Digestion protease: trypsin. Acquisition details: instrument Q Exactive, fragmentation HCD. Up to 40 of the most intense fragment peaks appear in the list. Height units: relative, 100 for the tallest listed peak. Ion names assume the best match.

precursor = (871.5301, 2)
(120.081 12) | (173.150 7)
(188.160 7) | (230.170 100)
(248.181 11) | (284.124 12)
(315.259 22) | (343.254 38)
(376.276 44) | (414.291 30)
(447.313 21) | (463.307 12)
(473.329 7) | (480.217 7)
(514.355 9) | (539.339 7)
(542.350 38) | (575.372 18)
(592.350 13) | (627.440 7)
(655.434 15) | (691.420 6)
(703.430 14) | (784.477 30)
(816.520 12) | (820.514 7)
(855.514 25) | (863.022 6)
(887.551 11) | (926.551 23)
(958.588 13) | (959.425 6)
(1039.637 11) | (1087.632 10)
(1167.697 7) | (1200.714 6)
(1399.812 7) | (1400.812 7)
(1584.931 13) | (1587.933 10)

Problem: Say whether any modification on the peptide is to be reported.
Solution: Yes, the peptide has a TMT 6/10/11-plex tag on the N-terminus and a TMT 6/10/11-plex tag on K12.

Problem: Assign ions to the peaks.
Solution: 230.170: whole tag; 315.259: a1; 343.254: b1; 376.276: y1; 414.291: b2; 447.313: y2; 514.355: a3; 542.350: b3; 575.372: y3; 592.350: y9-NH3(2+); 627.440: a4; 655.434: b4; 703.430: y4; 784.477: b5; 816.520: y5; 855.514: b6; 863.022: p-NH3(2+); 887.551: y6; 926.551: b7; 958.588: y7; 1039.637: b8; 1087.632: y8; 1167.697: b9; 1200.714: y9; 1399.812: y11; 1400.812: y11 isotope

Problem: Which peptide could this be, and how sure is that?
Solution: [+229.1629]-LAQLEAALQQAK[+229.1629]
Probability correct: 99%

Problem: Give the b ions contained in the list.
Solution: b1, b2, b3, b4, b5, b6, b7, b8 and b9.

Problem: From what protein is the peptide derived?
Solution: Keratin, type II cytoskeletal 80 (KRT80, Q6KB66), residues 345 to 356.

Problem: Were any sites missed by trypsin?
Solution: No missed sites.

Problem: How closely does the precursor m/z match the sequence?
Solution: Computed m/z 871.5325, giving -2.7 ppm error.